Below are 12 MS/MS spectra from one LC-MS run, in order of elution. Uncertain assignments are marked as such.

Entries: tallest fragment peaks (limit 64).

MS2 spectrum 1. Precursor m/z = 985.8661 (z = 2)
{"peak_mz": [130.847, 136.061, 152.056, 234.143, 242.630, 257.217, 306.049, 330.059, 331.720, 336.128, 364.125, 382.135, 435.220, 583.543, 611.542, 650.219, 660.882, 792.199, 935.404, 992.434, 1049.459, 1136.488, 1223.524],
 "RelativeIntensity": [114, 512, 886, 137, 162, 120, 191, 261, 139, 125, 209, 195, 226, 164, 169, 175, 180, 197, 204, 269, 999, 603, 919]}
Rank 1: M[+15.9949]SGGS[+79.9663]TMSSGGGNTNNSNSK 30%; or MS[+79.9663]GGSTM[+15.9949]SSGGGNTNNSNSK 25%; or M[+15.9949]S[+79.9663]GGSTMSSGGGNTNNSNSK 25%; or M[+15.9949]SGGST[+79.9663]MSSGGGNTNNSNSK 10%
Too few site-determining ions to place the modification firmly.
Protein: LIM domain-binding protein 1 (LDB1, Q86U70) | Protein's organism: Homo sapiens | Neutral mass: 1969.718 Da
Identified fragments for the leading candidate: 234.143 y2 | 435.220 y4 | 650.219 b7-H3PO4 | 935.404 y9 | 992.434 y10 | 1049.459 y11 | 1136.488 y12 | 1223.524 y13

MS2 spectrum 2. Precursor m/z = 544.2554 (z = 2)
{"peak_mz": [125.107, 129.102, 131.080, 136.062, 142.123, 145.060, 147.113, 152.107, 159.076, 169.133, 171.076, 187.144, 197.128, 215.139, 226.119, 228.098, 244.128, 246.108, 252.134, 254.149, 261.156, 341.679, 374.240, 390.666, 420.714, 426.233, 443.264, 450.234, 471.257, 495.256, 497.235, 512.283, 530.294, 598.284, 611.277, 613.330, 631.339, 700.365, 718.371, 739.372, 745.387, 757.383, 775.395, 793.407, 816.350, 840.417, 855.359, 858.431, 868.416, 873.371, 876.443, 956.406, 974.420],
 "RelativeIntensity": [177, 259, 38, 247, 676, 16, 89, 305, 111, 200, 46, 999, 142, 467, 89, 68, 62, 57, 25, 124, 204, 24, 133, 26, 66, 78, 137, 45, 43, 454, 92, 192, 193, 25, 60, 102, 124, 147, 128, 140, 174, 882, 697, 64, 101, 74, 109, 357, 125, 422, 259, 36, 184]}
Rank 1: LTGSTSS[+79.9663]LNK 75%; or LTGSTS[+79.9663]SLNK 20%
Too few site-determining ions to place the modification firmly.
Protein: Exocyst complex component 1 (EXOC1, Q9NV70) | Protein's organism: Homo sapiens | Neutral mass: 1086.496 Da
Identified fragments for the leading candidate: 129.102 y1-H2O | 131.080 int TG-CO | 145.060 int GS | 147.113 y1 | 159.076 int TG | 187.144 a2 | 197.128 b2-H2O | 215.139 b2 | 228.098 int TGS-H2O | 244.128 y2-NH3 | 246.108 int TGS | 254.149 b3-H2O | 261.156 y2 | 374.240 y3 | 443.264 y4-H3PO4 | 530.294 y5-H3PO4 | 631.339 y6-H3PO4 | 718.371 y7-H3PO4 | 775.395 y8-H3PO4 | 816.350 y7 | 855.359 y8-H2O | 873.371 y8 | 876.443 y9-H3PO4 | 956.406 y9-H2O | 974.420 y9

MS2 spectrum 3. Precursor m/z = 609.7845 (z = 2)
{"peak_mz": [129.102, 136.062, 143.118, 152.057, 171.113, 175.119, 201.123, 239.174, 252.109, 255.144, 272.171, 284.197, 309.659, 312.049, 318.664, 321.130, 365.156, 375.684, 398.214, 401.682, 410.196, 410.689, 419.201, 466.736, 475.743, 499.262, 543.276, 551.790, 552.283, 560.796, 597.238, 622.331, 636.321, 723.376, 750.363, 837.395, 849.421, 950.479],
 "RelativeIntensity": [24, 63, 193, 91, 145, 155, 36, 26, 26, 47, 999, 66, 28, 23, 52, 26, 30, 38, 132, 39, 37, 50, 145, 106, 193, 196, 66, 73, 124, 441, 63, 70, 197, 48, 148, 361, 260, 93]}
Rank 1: GLLSNHTGS[+79.9663]PR 99%
Elemental formula: C47H80N17O19P | Protein: Chromatin assembly factor 1 subunit A (CHAF1A, Q13111) | Protein's organism: Homo sapiens | Neutral mass: 1217.554 Da
Identified fragments: 143.118 a2 | 171.113 b2 | 175.119 y1 | 201.123 int LS | 252.109 int NH | 255.144 y2-NH3 | 272.171 y2 | 284.197 b3 | 318.664 y6-H3PO4^2 | 375.684 y7-H3PO4^2 | 398.214 y4-H3PO4 | 419.201 y8-H3PO4^2 | 475.743 y9-H3PO4^2 | 499.262 y5-H3PO4 | 560.796 p-H3PO4^2 | 597.238 y5 | 622.331 b6 | 636.321 y6-H3PO4 | 723.376 b7 | 750.363 y7-H3PO4 | 837.395 y8-H3PO4 | 849.421 b9-H3PO4 | 950.479 y9-H3PO4

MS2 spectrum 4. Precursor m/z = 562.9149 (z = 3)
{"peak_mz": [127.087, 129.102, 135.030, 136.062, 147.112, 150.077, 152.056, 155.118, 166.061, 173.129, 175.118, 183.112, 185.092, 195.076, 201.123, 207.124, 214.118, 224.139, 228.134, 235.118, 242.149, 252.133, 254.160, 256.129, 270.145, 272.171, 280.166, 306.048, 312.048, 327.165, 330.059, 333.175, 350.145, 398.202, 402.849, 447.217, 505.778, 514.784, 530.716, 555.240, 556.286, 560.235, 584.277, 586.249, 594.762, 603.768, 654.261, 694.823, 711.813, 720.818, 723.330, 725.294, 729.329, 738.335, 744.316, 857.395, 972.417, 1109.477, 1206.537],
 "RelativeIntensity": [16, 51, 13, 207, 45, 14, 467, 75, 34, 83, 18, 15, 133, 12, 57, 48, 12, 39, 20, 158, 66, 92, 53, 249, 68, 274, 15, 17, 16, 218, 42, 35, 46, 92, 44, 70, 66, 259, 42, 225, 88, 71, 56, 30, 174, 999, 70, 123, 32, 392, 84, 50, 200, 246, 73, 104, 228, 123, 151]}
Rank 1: ISS[+79.9663]IPHDLC[+57.0215]HNGEK 98%
Elemental formula: C67H108N21O26PS | Protein: Stromal interaction molecule 2 (STIM2, Q9P246) | Protein's organism: Homo sapiens | Neutral mass: 1685.723 Da
Identified fragments: 129.102 y1-H2O | 147.112 y1 | 173.129 a2 | 183.112 b2-H2O | 201.123 b2 | 207.124 int PH-CO | 235.118 int PH | 270.145 b3-H3PO4 | 333.175 y3 | 350.145 int PHD | 447.217 y4 | 555.240 y9^2 | 584.277 y5 | 594.762 y10-H2O^2 | 603.768 y10^2 | 694.823 y12-H3PO4^2 | 738.335 y13-H3PO4^2 | 744.316 y6 | 857.395 y7 | 972.417 y8 | 1109.477 y9 | 1206.537 y10

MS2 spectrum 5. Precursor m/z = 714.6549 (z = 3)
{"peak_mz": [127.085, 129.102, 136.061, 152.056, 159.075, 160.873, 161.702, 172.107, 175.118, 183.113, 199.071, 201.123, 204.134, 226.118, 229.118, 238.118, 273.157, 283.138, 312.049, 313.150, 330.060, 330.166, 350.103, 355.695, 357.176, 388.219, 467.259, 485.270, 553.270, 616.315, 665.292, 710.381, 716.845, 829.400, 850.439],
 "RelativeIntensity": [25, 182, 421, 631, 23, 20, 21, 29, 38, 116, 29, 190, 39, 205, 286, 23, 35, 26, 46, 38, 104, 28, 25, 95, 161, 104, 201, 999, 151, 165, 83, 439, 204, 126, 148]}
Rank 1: LDTGPQS[+79.9663]LSGKST[+79.9663]PQPPSGK 25%; or LDTGPQSLS[+79.9663]GKST[+79.9663]PQPPSGK 15%; or LDTGPQS[+79.9663]LSGKS[+79.9663]TPQPPSGK 15%; or LDTGPQS[+79.9663]LS[+79.9663]GKSTPQPPSGK 10%
Too few site-determining ions to place the modification firmly.
Neutral mass: 2140.943 Da
Identified fragments for the leading candidate: 129.102 y1-H2O | 159.075 int TG | 201.123 a2 | 204.134 y2 | 226.118 int PQ | 229.118 b2 | 273.157 y3-H2O | 283.138 int GPQ | 330.166 b3 | 355.695 y7^2 | 388.219 y4 | 467.259 y5-H2O | 485.270 y5 | 710.381 y7 | 716.845 y14-H3PO4^2 | 829.400 y16-H3PO4^2

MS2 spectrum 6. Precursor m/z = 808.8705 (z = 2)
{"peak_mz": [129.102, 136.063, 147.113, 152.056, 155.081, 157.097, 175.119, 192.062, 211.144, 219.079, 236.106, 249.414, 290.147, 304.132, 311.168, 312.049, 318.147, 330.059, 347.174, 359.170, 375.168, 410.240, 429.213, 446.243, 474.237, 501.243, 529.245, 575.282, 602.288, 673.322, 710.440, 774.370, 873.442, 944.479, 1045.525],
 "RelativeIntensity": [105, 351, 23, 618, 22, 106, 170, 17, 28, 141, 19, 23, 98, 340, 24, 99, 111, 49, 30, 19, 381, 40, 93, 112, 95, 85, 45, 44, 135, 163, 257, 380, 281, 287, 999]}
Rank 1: GVM[+15.9949]AVTAVTATAAS[+79.9663]DR 95%
Elemental formula: C62H110N19O27PS | Protein: Hepatoma-derived growth factor-related protein 2 (HDGFL2, Q7Z4V5) | Protein's organism: Homo sapiens | Neutral mass: 1615.726 Da
Identified fragments: 129.102 a2 | 157.097 b2 | 175.119 y1 | 219.079 int M[+15.9949]A | 290.147 y2 | 304.132 b3 | 311.168 b4-CH4SO | 318.147 int VM[+15.9949]A | 347.174 a4 | 359.170 y3-H3PO4 | 375.168 b4 | 410.240 b5-CH4SO | 446.243 a5 | 474.237 b5 | 501.243 y5-H3PO4 | 575.282 b6 | 602.288 y6-H3PO4 | 673.322 y7-H3PO4 | 774.370 y8-H3PO4 | 873.442 y9-H3PO4 | 944.479 y10-H3PO4 | 1045.525 y11-H3PO4

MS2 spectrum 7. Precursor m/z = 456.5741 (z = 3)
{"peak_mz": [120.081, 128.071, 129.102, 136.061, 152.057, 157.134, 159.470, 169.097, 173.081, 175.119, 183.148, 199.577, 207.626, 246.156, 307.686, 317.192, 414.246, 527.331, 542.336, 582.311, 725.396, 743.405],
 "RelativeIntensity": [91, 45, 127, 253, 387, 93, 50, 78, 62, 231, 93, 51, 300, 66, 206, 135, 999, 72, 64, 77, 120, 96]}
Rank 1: KTVFS[+79.9663]PTLPAAR 80%; or KT[+79.9663]VFSPTLPAAR 10%
Too few site-determining ions to place the modification firmly.
Protein: Zinc finger CCCH-type antiviral protein 1 (ZC3HAV1, Q7Z2W4) | Protein's organism: Homo sapiens | Neutral mass: 1366.700 Da
Identified fragments for the leading candidate: 120.081 immonium F | 169.097 int PA | 175.119 y1 | 207.626 y4^2 | 246.156 y2 | 317.192 y3 | 414.246 y4 | 527.331 y5 | 743.405 b7-H3PO4

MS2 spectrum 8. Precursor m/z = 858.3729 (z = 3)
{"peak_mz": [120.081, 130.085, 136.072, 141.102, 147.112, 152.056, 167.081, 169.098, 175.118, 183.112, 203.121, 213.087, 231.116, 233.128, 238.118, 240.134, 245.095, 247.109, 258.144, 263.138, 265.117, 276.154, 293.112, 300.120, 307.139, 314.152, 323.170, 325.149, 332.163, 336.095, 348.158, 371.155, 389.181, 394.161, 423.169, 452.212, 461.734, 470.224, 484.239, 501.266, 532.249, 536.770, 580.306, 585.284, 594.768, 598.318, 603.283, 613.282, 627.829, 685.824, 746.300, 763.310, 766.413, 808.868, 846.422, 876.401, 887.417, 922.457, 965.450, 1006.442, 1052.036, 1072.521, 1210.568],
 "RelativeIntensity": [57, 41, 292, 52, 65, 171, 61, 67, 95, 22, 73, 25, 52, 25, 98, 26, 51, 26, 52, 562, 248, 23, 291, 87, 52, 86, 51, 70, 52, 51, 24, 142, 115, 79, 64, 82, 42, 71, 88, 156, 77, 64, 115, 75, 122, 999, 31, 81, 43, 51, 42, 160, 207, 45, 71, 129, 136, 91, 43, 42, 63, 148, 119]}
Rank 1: YETPSDAIEVIS[+79.9663]PASS[+79.9663]PAPPQEK 80%; or YETPSDAIEVIS[+79.9663]PAS[+79.9663]SPAPPQEK 15%
Too few site-determining ions to place the modification firmly.
Protein: Nuclear receptor corepressor 1 (NCOR1, O75376) | Protein's organism: Homo sapiens | Neutral mass: 2572.097 Da
Identified fragments for the leading candidate: 130.085 y1-NH3 | 141.102 int PA-CO | 147.112 y1 | 169.098 int PA | 258.144 y2-H2O | 265.117 a2 | 276.154 y2 | 293.112 b2 | 300.120 int PSD | 323.170 int PPQ | 336.095 int S[+79.9663]PA | 371.155 int PSDA | 394.161 b3 | 452.212 int PPQE | 461.734 y9-H3PO4^2 | 484.239 y4-NH3 | 501.266 y4 | 580.306 y5-H2O | 594.768 y11^2 | 598.318 y5 | 613.282 int PSDAIE | 685.824 y13-H3PO4^2 | 746.300 b7-H2O | 766.413 y7 | 922.457 y9-H3PO4 | 1006.442 b9

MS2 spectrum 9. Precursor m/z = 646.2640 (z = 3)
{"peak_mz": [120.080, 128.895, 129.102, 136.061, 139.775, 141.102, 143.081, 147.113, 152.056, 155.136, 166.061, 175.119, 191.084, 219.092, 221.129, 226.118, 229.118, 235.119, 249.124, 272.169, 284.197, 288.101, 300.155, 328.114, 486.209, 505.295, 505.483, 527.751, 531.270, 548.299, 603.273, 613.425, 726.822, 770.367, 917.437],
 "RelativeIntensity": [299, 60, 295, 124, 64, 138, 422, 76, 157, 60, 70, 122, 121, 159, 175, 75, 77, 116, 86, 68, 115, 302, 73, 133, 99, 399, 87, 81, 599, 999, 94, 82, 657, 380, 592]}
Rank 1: S[+79.9663]MSVPDDAHFSMMVFR 50%; or SMS[+79.9663]VPDDAHFSMMVFR 35%
Too few site-determining ions to place the modification firmly.
Protein: SH3 and multiple ankyrin repeat domains protein 1 (SHANK1, Q9Y566) | Protein's organism: Homo sapiens | Neutral mass: 1935.770 Da
Identified fragments for the leading candidate: 120.080 immonium F | 175.119 y1 | 288.101 b3-H3PO4 | 328.114 int PDD | 527.751 y8^2 | 726.822 y12^2 | 770.367 y6 | 917.437 y7

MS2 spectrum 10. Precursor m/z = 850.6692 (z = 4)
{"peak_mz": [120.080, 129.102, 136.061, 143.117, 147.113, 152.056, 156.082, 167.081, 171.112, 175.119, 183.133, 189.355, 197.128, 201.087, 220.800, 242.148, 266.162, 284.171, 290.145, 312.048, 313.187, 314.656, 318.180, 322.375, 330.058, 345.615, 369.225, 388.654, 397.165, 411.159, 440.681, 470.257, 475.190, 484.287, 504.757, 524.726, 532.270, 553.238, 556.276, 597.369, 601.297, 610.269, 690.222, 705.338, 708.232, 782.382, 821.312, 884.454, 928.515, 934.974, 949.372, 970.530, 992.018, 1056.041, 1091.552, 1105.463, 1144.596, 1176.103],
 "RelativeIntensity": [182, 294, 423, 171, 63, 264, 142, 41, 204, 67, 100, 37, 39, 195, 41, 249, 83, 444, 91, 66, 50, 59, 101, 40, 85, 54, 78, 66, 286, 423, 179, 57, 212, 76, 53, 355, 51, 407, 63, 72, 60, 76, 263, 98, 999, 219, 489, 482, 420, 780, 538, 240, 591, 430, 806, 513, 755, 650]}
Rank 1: HT[+79.9663]STSNIQVGLAELTSVSNHVSSPFELSIHK 50%; or HTS[+79.9663]TSNIQVGLAELTSVSNHVSSPFELSIHK 30%; or HTST[+79.9663]SNIQVGLAELTSVSNHVSSPFELSIHK 15%; or HTSTS[+79.9663]NIQVGLAELTSVSNHVSSPFELSIHK 5%
Too few site-determining ions to place the modification firmly.
Protein: Leucine zipper protein 1 (LUZP1, Q86V48) | Protein's organism: Homo sapiens | Neutral mass: 3398.648 Da
Identified fragments for the leading candidate: 120.080 immonium F | 129.102 y1-H2O | 143.117 int GL-CO | 147.113 y1 | 171.112 int GL | 201.087 int AE | 242.148 int IQ | 266.162 y2-H2O | 284.171 y2 | 345.615 b6-H2O^2 | 411.159 b7^2 | 475.190 b8^2 | 484.287 y4 | 524.726 b9^2 | 553.238 b10^2 | 597.369 y5 | 690.222 b6-H2O | 708.232 b6 | 821.312 b7 | 884.454 y16^2 | 934.974 y17^2 | 949.372 b8 | 970.530 y8 | 1056.041 y19^2 | 1091.552 y20^2 | 1105.463 b10 | 1144.596 y10

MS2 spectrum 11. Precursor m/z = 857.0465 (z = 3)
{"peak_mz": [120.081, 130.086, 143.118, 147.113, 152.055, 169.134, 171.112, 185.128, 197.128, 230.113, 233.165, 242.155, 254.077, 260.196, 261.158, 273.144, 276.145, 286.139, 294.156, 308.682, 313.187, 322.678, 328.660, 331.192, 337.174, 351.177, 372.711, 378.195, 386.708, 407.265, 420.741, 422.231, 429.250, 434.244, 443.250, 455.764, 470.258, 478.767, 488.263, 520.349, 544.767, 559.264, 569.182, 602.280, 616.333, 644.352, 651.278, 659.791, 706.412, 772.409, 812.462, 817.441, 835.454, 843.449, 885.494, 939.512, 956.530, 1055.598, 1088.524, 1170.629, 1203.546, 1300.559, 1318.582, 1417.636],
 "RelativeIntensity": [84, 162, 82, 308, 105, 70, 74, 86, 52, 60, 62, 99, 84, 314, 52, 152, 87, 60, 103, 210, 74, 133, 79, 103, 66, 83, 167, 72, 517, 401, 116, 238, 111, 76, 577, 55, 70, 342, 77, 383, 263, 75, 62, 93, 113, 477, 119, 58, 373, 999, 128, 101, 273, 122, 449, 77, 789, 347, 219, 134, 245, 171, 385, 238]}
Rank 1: LNTMS[+79.9663]KFTFTDC[+57.0215]T[+79.9663]RFDALIK 40%; or LNT[+79.9663]MSKFTFTDC[+57.0215]T[+79.9663]RFDALIK 25%; or LNTMSKFTFT[+79.9663]DC[+57.0215]T[+79.9663]RFDALIK 15%; or LNTMSKFT[+79.9663]FTDC[+57.0215]T[+79.9663]RFDALIK 10%
Too few site-determining ions to place the modification firmly.
Protein: Cytoplasmic dynein 2 heavy chain 1 (DYNC2H1, Q8NCM8) | Protein's organism: Homo sapiens | Neutral mass: 2568.118 Da
Identified fragments for the leading candidate: 120.081 immonium F | 130.086 y1-NH3 | 147.113 y1 | 260.196 y2 | 602.280 y9^2 | 651.278 y10-NH3^2 | 659.791 y10^2 | 706.412 y6 | 1203.546 y9 | 1318.582 y10

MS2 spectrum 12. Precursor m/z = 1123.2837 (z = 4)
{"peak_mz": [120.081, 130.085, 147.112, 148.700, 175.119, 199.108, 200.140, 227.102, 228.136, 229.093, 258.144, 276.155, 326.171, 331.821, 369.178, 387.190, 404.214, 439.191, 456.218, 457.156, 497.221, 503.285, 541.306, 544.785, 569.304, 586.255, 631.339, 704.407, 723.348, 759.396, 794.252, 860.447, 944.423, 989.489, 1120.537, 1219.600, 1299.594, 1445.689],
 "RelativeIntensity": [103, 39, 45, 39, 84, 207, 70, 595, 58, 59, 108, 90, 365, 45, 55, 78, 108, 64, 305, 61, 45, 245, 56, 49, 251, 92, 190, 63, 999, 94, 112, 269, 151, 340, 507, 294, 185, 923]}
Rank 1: INNNIFSS[+79.9663]PEDDMVVAPVTHVSVTLDGIPEVMETQQVQEK 55%; or INNNIFS[+79.9663]SPEDDMVVAPVTHVSVTLDGIPEVMETQQVQEK 10%; or INNNIFSSPEDDMVVAPVTHVS[+79.9663]VTLDGIPEVMETQQVQEK 10%; or INNNIFSSPEDDMVVAPVTHVSVT[+79.9663]LDGIPEVMETQQVQEK 5%
Too few site-determining ions to place the modification firmly.
Protein: ETS-related transcription factor Elf-1 (ELF1, P32519) | Protein's organism: Homo sapiens | Neutral mass: 4489.106 Da
Identified fragments for the leading candidate: 120.081 immonium F | 130.085 y1-NH3 | 147.112 y1 | 199.108 int PE-CO | 200.140 a2 | 227.102 int PE | 228.136 b2 | 229.093 int NN | 258.144 y2-H2O | 276.155 y2 | 326.171 int PEV | 387.190 y3-NH3 | 404.214 y3 | 439.191 b4-NH3 | 456.218 b4 | 457.156 int PEDD | 503.285 y4 | 541.306 a5 | 569.304 b5 | 586.255 int PEVME | 631.339 y5 | 723.348 y12^2 | 759.396 y6 | 860.447 y7 | 989.489 y8 | 1120.537 y9 | 1219.600 y10 | 1445.689 y12

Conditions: Species sampled: Homo sapiens. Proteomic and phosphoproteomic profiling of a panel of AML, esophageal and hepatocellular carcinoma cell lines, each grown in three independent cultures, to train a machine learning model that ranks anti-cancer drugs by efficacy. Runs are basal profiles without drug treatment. Sample details: material: cancer cell line. The digestion used trypsin. MS instrument: Q Exactive Plus.